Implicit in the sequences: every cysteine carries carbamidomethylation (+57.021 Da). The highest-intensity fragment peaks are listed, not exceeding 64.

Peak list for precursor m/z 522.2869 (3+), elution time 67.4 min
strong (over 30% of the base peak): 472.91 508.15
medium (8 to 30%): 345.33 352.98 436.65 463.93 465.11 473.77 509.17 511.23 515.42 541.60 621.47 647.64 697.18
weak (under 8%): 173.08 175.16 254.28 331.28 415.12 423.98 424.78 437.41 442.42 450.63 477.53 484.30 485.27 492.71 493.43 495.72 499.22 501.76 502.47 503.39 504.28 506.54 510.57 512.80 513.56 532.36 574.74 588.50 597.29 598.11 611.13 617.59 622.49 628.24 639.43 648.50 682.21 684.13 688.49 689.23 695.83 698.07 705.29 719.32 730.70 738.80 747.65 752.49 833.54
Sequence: ATVVLPLPDLYGIR with a potassium ion in place of a proton (+37.956 Da) (unlocalised) (fairly high, 90%)
Taxon: Trypanosoma brucei
Neutral mass: 1563.839 Da
Explained peaks: 173.08 (b2), 175.16 (y1), 345.33 (y3), 436.65 (y7++), 463.93 (b9-H2O++), 472.91 (b9++), 508.15 (y4), 509.17 (y4 iso1), 541.60 (y9++), 621.47 (y5), 622.49 (y5 iso1), 647.64 (y11++), 697.18 (y12++)

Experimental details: Sample: Trypanosoma brucei brucei TREU927. Proteolysis: trypsin. For these measurements the instrument was LTQ Orbitrap Elite. Fragment tolerance: 0.5 m/z.